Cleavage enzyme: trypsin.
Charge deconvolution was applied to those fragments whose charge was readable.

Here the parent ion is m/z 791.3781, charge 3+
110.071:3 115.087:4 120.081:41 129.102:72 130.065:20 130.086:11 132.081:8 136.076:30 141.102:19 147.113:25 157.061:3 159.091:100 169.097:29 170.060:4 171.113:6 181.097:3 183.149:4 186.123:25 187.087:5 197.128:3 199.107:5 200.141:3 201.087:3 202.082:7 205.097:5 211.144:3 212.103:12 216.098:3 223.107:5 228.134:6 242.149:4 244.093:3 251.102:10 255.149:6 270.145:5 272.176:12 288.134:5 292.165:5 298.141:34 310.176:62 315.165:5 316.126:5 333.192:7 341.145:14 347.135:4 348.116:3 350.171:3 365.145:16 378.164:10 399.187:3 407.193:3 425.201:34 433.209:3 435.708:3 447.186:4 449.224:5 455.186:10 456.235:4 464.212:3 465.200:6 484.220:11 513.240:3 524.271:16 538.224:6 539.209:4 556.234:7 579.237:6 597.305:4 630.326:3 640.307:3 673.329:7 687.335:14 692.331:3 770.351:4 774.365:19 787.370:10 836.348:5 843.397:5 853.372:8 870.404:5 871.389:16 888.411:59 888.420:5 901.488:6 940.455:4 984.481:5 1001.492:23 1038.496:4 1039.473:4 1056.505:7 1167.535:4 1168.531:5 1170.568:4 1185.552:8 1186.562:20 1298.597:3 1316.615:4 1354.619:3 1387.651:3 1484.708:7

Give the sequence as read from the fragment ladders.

The precursor sits at m/z 791.3781 with charge 3+, so the neutral mass is 2371.112 Da.

y series read C-terminus first; origin at water plus a proton (19.018):
y1 147.113: +128.095 = K
y2 310.176: +163.063 = Y
y3 425.201: +115.025 = D
y4 524.271: +99.070 = V
y5 687.335: +163.064 = Y
y6 774.365: +87.030 = S
y7 888.411: +114.046 = N
y8 1001.492: +113.081 = L/I
y10 1316.615: +315.123 = possibly E + W (order not shown)
y11 1387.651: +71.036 = A
From the final y ion to the full peptide (MH+): 984.47 = a stretch of undetermined residues

b series, N-terminal end first, starting from the mass of a proton (1.007):
b2 205.097: +204.090 = possibly F + G (order not shown)
b3 333.192: +128.095 = K
b 673.329: +340.137 = a stretch of undetermined residues
b 787.370: +114.041 = N
b 888.420: +101.050 = T
b 1056.505: +168.085 = possibly A + P (order not shown)
b 1185.552: +129.047 = E
b 1484.708: +299.156 = possibly L/I + W (order not shown)

Between the cleavages of b 888.420 and y 1387.651, by the precursor mass: 97.06 = P
Between the cleavages of b 1185.552 and y 1001.492, by the precursor mass: 186.08 = W

So far the sequence reads [gap 204.090]K[gap 340.137]NTPAEWLNSYVDYK, with masses in place of the unread parts. L is written for L/I.

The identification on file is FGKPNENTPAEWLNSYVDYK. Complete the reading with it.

204.090 = FG (calculated 204.090)
340.137 = PNE (calculated 340.138)
Calculated mass 2371.112 Da; observed 2371.112 Da.

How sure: 99%
Peak labels: y(1)+ (147.113); y(2)+ (310.176); y(3)+ (425.201); y(4)+ (524.271); y(5)+ (687.335); y(6)+ (774.365); y(7)+ (888.411); y(8)+ (1001.492); y(10)+ (1316.615); y(11)+ (1387.651); b(2)+ (205.097); b(3)+ (333.192); b(6)+ (673.329); b(7)+ (787.370); b(8)+ (888.420); b(10)+ (1056.505); b(11)+ (1185.552); b(13)+ (1484.708); b(15)++ (843.397); y(1)-H2O+ (129.102); y(1)-NH3+ (130.086); y(2)-H2O+ (292.165); y(3)-H2O+ (407.193); y(10)-H2O+ (1298.597); b(2)-H2O+ (187.087); b(7)-NH3+ (770.351); b(8)-H2O+ (870.404); b(8)-NH3+ (871.389); b(8)-H2O++ (435.708); b(10)-H2O+ (1038.496); b(11)-H2O+ (1167.535); b(11)-NH3+ (1168.531); parent++ (1186.562); PA-CO internal (141.102); PA internal (169.097); TP-CO internal (171.113); TP-H2O internal (181.097); GK internal (186.123); TP internal (199.107); LN-CO internal (200.141); AE internal (201.087); NS internal (202.082); PN internal (212.103); NT internal (216.098); SY-CO internal (223.107); LN internal (228.134); NE internal (244.093); SY internal (251.102); TPA internal (270.145); EW-CO internal (288.134); PAE internal (298.141); LNS internal (315.165); EW internal (316.126); PNE internal (341.145); NSY-H2O internal (347.135); SYV internal (350.171); NSY internal (365.145); YVD internal (378.164); TPAE internal (399.187); PNEN internal (455.186); NSYV internal (464.212); SYVD internal (465.200); PAEW internal (484.220); PNENT internal (556.234); PAEWL internal (597.305); imm F (120.081); imm Y (136.076); imm W (159.091)